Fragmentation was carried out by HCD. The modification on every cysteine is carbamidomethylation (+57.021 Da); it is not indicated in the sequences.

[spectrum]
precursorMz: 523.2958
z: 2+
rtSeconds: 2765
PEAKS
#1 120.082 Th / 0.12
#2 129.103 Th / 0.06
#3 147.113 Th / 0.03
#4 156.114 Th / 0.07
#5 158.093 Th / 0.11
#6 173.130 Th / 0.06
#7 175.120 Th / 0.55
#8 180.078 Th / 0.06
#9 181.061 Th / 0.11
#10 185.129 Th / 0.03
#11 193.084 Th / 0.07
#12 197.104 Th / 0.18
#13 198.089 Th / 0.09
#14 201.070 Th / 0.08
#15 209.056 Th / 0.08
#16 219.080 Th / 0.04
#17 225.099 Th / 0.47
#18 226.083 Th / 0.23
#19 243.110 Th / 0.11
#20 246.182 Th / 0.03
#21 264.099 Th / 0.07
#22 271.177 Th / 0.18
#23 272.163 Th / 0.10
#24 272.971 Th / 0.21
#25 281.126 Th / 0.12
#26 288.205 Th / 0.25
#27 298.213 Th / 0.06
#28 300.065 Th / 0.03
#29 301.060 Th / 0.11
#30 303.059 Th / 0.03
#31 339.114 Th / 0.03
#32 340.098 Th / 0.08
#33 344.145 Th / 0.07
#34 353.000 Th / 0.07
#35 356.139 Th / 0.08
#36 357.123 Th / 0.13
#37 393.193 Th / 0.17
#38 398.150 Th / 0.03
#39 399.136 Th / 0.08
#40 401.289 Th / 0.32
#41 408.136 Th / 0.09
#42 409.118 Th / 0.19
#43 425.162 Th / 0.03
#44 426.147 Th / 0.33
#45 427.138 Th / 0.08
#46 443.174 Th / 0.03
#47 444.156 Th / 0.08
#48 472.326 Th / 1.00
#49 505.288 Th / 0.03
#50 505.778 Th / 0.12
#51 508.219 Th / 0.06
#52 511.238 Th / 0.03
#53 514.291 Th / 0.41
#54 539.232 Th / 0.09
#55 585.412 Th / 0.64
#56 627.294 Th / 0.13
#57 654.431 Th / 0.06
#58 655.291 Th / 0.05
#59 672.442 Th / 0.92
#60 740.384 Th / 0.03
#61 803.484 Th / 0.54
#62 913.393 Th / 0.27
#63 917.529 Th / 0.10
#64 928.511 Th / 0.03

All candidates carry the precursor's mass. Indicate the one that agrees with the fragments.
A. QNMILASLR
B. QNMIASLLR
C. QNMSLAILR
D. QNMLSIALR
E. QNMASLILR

C

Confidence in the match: 99%
Assignments: y1+ (175.120) | y2+ (288.205) | y3+ (401.289) | y4+ (472.326) | y5+ (585.412) | y6+ (672.442) | y7+ (803.484) | y8+ (917.529) | b2+ (243.110) | y1-NH3+ (158.093) | y2-NH3+ (271.177) | y6-H2O+ (654.431) | b2-H2O+ (225.099) | b2-NH3+ (226.083) | b3-H2O+ (356.139) | b3-NH3+ (357.123) | b4-H2O+ (443.174) | b4-NH3+ (444.156) | b6-H2O+ (627.294) | b7-H2O+ (740.384) | precursor-H2O++ (514.291) | int LA (185.129) | int MS-H2O (201.070) | int MS (219.080) | int SLA (272.163) | int LAI (298.213)